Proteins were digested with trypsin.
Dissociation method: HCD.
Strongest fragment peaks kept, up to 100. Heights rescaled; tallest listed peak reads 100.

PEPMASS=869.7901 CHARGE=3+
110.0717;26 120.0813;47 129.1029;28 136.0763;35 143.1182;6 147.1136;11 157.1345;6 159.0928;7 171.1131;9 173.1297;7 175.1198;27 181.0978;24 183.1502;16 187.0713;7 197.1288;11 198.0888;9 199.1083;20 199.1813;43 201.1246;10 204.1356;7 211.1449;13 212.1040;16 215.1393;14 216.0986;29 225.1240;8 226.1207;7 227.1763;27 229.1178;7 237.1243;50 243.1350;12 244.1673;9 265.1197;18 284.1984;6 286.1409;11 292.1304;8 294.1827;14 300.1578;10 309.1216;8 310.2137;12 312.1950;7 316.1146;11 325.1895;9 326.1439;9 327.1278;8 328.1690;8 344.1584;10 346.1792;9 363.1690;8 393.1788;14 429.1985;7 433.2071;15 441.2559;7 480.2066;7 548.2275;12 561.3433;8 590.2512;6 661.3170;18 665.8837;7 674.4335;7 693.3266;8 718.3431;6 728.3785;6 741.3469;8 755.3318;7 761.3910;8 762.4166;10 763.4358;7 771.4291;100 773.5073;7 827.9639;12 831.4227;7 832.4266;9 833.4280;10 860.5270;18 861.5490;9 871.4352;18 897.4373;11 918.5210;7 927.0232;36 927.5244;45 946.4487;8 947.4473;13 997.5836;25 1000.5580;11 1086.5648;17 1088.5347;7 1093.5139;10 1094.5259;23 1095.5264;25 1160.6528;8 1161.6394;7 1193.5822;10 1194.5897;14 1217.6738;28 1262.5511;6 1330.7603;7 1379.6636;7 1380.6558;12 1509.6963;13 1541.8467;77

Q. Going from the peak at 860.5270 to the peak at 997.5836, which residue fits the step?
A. The gap comes to 137.0566. The residue that fits is histidine (H), residue mass 137.0589.

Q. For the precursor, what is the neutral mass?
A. Neutral mass: 2606.348 Da; formula: (m/z − 1.00728) × 3.

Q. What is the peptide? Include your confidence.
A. TYQSQFPTIPNLGYHSVISSLVR
Reliability: 99%

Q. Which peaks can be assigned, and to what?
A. {"771.4291": "y14²⁺", "1541.8467": "y14", "237.1243": "a2", "120.0813": "immonium F", "927.5244": "y17²⁺ 13C", "927.0232": "y17²⁺", "136.0763": "immonium Y", "1217.6738": "y11", "175.1198": "y1", "110.0717": "immonium H", "997.5836": "y9", "860.5270": "y8", "265.1197": "b2", "393.1788": "b3", "294.1827": "internal PTI-H2O", "827.9639": "y15²⁺", "1000.5580": "y18²⁺", "344.1584": "internal QSQ", "762.4166": "y14-H2O²⁺", "346.1792": "internal FPT", "325.1895": "internal IPN", "363.1690": "internal SQF", "1160.6528": "y10", "561.3433": "y5", "328.1690": "internal FPT-H2O", "312.1950": "internal PTI", "665.8837": "y12²⁺", "674.4335": "y6", "480.2066": "b4", "1330.7603": "y12", "918.5210": "y17-NH3²⁺", "755.3318": "b6", "590.2512": "b5-H2O"}